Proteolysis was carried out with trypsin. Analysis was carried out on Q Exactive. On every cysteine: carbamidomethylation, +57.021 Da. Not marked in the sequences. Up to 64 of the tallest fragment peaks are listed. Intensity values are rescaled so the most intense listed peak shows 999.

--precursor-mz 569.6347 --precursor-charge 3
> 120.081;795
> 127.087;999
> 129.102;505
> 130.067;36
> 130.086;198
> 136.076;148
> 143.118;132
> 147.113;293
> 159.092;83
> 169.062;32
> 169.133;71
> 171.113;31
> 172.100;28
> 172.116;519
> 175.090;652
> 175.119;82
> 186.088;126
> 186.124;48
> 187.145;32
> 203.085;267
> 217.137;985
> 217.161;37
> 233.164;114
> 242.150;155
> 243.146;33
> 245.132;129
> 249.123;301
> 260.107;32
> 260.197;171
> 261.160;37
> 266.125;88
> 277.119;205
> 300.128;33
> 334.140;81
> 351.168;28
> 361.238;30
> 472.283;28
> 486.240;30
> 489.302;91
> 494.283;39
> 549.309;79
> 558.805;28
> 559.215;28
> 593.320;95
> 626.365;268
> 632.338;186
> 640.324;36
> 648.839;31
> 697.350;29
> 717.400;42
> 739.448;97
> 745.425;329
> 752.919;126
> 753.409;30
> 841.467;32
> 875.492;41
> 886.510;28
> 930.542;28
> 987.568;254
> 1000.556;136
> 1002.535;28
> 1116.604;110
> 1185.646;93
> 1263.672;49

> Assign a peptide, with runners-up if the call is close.
AMAGIFEGGKPVASMLK
Reliability: 99%
Competing matches: none in contention

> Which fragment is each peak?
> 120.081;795 F immonium
> 127.087;999 n/a
> 129.102;505 y1-H2O
> 130.067;36 n/a
> 130.086;198 y1-NH3
> 136.076;148 n/a
> 143.118;132 n/a
> 147.113;293 y1
> 159.092;83 n/a
> 169.062;32 n/a
> 169.133;71 n/a
> 171.113;31 n/a
> 172.100;28 n/a
> 172.116;519 n/a
> 175.090;652 a2
> 175.119;82 n/a
> 186.088;126 n/a
> 186.124;48 n/a
> 187.145;32 n/a
> 203.085;267 b2
> 217.137;985 n/a
> 217.161;37 n/a
> 233.164;114 n/a
> 242.150;155 internal AGI
> 243.146;33 internal GGK
> 245.132;129 n/a
> 249.123;301 n/a
> 260.107;32 internal MAG
> 260.197;171 y2
> 261.160;37 n/a
> 266.125;88 n/a
> 277.119;205 n/a
> 300.128;33 n/a
> 334.140;81 internal FEG
> 351.168;28 n/a
> 361.238;30 n/a
> 472.283;28 n/a
> 486.240;30 internal PVASM
> 489.302;91 n/a
> 494.283;39 y10++
> 549.309;79 y5
> 558.805;28 y11++
> 559.215;28 n/a
> 593.320;95 n/a
> 626.365;268 n/a
> 632.338;186 y12++
> 640.324;36 n/a
> 648.839;31 n/a
> 697.350;29 n/a
> 717.400;42 y14++
> 739.448;97 n/a
> 745.425;329 y7
> 752.919;126 y15++
> 753.409;30 n/a
> 841.467;32 n/a
> 875.492;41 n/a
> 886.510;28 n/a
> 930.542;28 y9
> 987.568;254 y10
> 1000.556;136 n/a
> 1002.535;28 n/a
> 1116.604;110 y11
> 1185.646;93 n/a
> 1263.672;49 y12

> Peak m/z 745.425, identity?
m/z 745.425 is assigned as y7, that is, the last 7 residues (PVASMLK), charge 1+.